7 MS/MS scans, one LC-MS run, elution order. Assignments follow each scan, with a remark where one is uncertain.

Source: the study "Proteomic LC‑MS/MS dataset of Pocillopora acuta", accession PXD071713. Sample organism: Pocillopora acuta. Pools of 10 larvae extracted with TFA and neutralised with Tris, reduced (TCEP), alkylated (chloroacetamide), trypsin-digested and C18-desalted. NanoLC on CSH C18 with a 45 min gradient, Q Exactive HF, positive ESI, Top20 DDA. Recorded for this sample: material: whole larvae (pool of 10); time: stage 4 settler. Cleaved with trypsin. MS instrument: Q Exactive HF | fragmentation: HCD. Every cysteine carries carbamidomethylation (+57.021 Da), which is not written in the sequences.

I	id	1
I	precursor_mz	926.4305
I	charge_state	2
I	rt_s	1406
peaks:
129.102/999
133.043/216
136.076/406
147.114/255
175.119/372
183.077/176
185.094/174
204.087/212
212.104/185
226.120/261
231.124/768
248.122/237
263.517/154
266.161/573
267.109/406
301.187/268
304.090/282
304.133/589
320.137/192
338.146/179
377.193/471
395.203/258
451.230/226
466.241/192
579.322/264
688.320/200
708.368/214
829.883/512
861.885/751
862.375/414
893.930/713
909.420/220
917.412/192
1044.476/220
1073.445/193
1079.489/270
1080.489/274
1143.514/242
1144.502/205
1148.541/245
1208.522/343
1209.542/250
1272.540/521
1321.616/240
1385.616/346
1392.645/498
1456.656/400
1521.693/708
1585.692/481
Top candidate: KHEAIETDIM[+15.9949]AYEER as its M+1 isotope
Conf.: near certain
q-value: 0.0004
Annotated peaks: 861.89 = y14²⁺, 893.93 = p-CH4SO²⁺, 266.16 = b2, 1272.54 = y10, 829.88 = y14-CH4SO²⁺, 1585.69 = y13, 377.19 = b3-H2O, 136.08 = imm Y, 1456.66 = y12, 175.12 = y1, 1385.62 = y11, 579.32 = b5, 395.20 = b3, 451.23 = int HEAI, 909.42 = y7-H2O, 708.37 = b6, 320.14 = int HEA-H2O, 466.24 = b4, 917.41 = p-NH3²⁺, 338.15 = int HEA

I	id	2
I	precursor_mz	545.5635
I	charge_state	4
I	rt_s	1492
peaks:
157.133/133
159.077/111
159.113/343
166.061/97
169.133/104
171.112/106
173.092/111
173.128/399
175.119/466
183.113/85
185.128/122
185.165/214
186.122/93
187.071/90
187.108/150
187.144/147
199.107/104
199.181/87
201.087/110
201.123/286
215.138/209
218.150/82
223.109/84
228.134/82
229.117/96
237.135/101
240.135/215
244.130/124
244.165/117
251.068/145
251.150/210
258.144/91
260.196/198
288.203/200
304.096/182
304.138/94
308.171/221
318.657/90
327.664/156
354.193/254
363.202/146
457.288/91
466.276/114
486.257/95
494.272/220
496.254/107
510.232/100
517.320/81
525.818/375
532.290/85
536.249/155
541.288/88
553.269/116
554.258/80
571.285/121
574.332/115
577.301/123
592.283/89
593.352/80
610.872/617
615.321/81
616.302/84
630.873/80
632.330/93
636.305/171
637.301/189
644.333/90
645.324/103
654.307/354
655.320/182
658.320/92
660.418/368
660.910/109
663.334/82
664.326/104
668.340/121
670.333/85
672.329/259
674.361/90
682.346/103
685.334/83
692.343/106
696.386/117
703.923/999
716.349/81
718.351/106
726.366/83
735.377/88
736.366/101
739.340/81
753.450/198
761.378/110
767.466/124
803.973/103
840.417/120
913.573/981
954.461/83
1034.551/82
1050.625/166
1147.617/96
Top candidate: EKANGATVSVGIHPSKVEIIK as its M+2 isotope
Conf.: near certain
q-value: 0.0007
Annotated peaks: 703.92 = y13²⁺, 913.57 = y8, 610.87 = y11²⁺, 525.82 = y9²⁺, 660.42 = y12²⁺, 672.33 = b7, 308.17 = int GIH, 240.14 = b2-H2O, 260.20 = y2, 753.45 = y14²⁺, 1050.63 = y9, 327.66 = b7-H2O²⁺, 187.14 = y3²⁺, 244.13 = int SVG, 571.29 = b6, 840.42 = b9-H2O, 553.27 = b6-H2O, 803.97 = y15²⁺, 457.29 = y8²⁺, 258.14 = b2, 644.33 = a7, 554.26 = b6-NH3

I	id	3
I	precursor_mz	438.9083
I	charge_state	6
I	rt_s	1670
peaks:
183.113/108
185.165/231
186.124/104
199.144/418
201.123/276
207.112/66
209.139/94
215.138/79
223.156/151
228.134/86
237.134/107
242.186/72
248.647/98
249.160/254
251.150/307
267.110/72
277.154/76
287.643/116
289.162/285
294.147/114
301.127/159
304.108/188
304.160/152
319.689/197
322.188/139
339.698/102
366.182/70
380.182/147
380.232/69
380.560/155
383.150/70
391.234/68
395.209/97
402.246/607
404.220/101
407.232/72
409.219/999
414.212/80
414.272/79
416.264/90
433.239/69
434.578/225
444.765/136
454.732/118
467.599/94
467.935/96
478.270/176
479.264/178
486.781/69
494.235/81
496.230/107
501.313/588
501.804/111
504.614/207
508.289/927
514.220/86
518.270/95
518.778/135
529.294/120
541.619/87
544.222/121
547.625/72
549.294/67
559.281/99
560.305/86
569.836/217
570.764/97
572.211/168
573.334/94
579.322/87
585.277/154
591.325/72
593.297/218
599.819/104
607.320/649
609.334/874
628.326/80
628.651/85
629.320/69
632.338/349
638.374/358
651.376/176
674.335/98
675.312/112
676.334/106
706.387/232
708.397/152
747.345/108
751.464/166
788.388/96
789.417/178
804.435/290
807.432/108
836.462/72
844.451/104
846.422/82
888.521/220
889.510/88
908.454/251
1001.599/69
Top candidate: IVINN[+0.9840]GRDGAQSVYHLHIHVIGGR as its M+2 isotope
Conf.: toss-up
Other contenders: IVINNGRDGAQSVYHLHIHVIGGR as its M+3 isotope [long shot]; IVIN[+0.9840]NGRDGAQSVYHLHIHVIGGR as its M+2 isotope [long shot]; IVINNGRDGAQ[+0.9840]SVYHLHIHVIGGR as its M+2 isotope [long shot]
Annotated peaks, taking the likeliest candidate: 402.25 = y4, 501.31 = y5, 638.37 = y6, 289.16 = y3, 185.17 = a2, 434.58 = y11³⁺, 888.52 = y8, 569.84 = y10²⁺, 319.69 = y6²⁺, 651.38 = y11²⁺, 751.46 = y7, 444.77 = y8²⁺, 467.94 = y12³⁺ 13C, 467.60 = y12³⁺, 228.13 = int IGG, 414.21 = int YHL, 1001.60 = y9, 380.23 = y10³⁺

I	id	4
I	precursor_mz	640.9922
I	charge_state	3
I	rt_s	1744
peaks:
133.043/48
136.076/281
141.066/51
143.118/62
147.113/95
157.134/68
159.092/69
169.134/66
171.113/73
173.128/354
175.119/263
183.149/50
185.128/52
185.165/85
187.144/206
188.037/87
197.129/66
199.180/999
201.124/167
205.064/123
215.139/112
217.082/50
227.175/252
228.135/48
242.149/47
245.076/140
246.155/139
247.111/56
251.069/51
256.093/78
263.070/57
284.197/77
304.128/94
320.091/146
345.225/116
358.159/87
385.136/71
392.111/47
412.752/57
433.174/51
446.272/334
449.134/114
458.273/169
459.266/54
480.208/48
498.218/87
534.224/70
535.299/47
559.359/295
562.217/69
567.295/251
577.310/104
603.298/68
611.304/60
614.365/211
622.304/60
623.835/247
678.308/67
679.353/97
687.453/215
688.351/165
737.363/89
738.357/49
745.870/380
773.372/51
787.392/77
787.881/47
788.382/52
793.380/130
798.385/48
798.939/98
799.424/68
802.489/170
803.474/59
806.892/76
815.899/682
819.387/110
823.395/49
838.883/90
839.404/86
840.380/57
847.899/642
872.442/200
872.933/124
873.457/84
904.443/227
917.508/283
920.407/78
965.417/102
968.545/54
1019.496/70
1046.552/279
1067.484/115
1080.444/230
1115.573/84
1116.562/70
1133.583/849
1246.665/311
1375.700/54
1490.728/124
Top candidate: ILGM[+15.9949]DELSEDDKLTVAR
Conf.: near certain
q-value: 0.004
Annotated peaks: 199.18 = a2, 1133.58 = y10, 815.90 = y15-CH4SO²⁺, 847.90 = y15²⁺, 745.87 = y13²⁺, 173.13 = int LS-CO, 446.27 = y4, 1246.67 = y11, 559.36 = y5, 917.51 = y8, 1046.55 = y9, 175.12 = y1, 227.18 = b2, 567.30 = y10²⁺, 623.84 = y11²⁺, 904.44 = y16²⁺, 687.45 = y6, 187.14 = int LT-CO, 872.44 = y16-CH4SO²⁺, 802.49 = y7, 201.12 = int LS, 688.35 = y12²⁺, 320.09 = int GM[+15.9949]D, 245.08 = int DE, 246.16 = y2, 1490.73 = y13, 205.06 = int GM[+15.9949], 345.23 = y3, 449.13 = int GM[+15.9949]DE, 215.14 = int LT, 819.39 = y14²⁺, 679.35 = y12-H2O²⁺, 838.88 = y15-H2O²⁺, 737.36 = y13-NH3²⁺, 358.16 = int DEL, 1115.57 = y10-H2O, 284.20 = b3, 787.39 = y14-CH4SO²⁺, 171.11 = int LG, 1116.56 = y10-NH3, 603.30 = y16³⁺, 197.13 = int LT-H2O, 143.12 = int LG-CO, 611.30 = b6-CH4SO, 263.07 = int M[+15.9949]D, 1375.70 = y12, 788.38 = b7, 433.17 = int LGM[+15.9949]D, 217.08 = int SE, 738.36 = b13²⁺, 392.11 = int M[+15.9949]DE

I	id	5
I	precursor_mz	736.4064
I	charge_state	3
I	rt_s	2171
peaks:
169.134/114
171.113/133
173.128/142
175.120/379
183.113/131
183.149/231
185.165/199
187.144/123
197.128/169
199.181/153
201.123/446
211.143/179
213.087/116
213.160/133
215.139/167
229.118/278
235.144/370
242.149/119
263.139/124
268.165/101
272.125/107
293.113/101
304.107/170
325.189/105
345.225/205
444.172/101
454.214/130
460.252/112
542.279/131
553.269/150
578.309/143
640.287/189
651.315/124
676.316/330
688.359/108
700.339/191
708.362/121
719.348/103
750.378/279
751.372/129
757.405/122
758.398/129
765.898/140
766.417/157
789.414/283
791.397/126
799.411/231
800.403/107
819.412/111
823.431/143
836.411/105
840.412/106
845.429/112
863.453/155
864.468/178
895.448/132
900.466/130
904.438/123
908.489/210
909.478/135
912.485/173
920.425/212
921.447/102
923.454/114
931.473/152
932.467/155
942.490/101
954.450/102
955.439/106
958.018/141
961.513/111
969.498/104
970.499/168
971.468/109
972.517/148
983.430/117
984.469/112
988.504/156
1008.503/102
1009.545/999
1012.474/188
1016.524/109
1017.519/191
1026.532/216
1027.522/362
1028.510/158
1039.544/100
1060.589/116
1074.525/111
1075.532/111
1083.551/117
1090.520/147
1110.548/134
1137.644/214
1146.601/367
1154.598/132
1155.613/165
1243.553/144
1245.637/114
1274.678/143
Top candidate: KYVATLGVEVHPLVFYTNR as its M+1 isotope
Conf.: near certain
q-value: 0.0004
Annotated peaks: 1009.55 = y8, 175.12 = y1, 1146.60 = y9, 799.41 = y6, 908.49 = y16²⁺, 700.34 = y5, 864.47 = y15-NH3²⁺, 912.49 = y7, 553.27 = y4, 958.02 = y17²⁺, 765.90 = y13²⁺, 895.45 = y7-NH3, 757.41 = y13-NH3²⁺, 1060.59 = b10, 961.51 = b9, 1016.52 = b18²⁺, 1039.54 = y18²⁺

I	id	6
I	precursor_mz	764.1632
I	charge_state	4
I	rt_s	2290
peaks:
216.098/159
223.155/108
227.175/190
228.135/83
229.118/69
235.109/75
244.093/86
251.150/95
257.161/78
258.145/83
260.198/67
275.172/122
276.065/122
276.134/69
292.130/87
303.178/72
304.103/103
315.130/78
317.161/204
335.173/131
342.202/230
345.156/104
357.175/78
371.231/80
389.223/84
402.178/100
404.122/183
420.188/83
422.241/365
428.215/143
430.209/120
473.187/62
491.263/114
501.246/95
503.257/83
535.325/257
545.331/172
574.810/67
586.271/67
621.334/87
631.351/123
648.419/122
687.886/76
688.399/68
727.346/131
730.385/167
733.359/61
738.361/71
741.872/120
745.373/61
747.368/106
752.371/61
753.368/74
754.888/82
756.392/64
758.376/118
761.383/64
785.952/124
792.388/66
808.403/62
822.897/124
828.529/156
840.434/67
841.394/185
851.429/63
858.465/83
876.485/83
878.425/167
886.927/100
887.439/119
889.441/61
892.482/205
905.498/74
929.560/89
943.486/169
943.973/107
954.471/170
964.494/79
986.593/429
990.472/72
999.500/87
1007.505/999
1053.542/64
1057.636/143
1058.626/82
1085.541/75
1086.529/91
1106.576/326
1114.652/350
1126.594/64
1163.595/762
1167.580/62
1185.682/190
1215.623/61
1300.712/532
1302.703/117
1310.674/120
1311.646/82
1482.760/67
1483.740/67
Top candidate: HIADLAGNKEVILPVPAFNVINGGSHAGNK as its M+1 isotope
Conf.: very likely
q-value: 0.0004
Annotated peaks: 841.39 = y9, 954.47 = y10, 727.35 = y8, 785.95 = b15²⁺, 631.35 = b12²⁺, 741.87 = y15²⁺, 223.16 = a2, 251.15 = b2, 621.33 = b6, 687.89 = b13²⁺, 1482.76 = y15, 574.81 = b11²⁺, 792.39 = b8, 1053.54 = y11, 1167.58 = y12, 733.36 = y15-NH3²⁺

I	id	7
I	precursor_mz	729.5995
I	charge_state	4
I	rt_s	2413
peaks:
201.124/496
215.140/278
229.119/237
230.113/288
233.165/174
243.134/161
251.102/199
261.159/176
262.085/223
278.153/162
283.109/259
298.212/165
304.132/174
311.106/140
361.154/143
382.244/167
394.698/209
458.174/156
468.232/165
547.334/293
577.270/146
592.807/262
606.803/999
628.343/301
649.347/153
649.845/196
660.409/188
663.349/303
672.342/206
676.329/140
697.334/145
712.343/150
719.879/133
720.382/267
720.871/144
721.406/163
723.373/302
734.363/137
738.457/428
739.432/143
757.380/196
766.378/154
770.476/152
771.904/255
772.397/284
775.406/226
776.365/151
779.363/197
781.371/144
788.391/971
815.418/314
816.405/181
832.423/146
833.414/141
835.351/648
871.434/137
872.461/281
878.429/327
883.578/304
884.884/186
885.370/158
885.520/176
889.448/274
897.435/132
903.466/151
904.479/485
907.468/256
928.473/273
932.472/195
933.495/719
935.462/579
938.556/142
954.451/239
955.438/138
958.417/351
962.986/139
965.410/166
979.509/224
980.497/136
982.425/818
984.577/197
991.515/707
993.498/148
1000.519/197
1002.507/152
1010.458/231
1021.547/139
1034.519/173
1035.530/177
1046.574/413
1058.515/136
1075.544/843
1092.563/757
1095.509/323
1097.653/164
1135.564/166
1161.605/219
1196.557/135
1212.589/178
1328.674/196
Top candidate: M[+15.9949]YFQDQSGQAISPFHDIPLFADKDK as its M+1 isotope
Conf.: very likely
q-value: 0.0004
Annotated peaks: 982.43 = b17-H2O²⁺, 933.50 = y8, 991.52 = y18-NH3²⁺, 1046.57 = y9, 815.42 = y14²⁺, 723.37 = y6, 283.11 = a2, 907.47 = y16²⁺, 771.90 = y13²⁺, 1161.61 = y10, 649.85 = y11²⁺, 1034.52 = y19-H2O²⁺, 458.17 = b3, 311.11 = b2, 962.99 = y17-NH3²⁺, 1196.56 = b21-H2O²⁺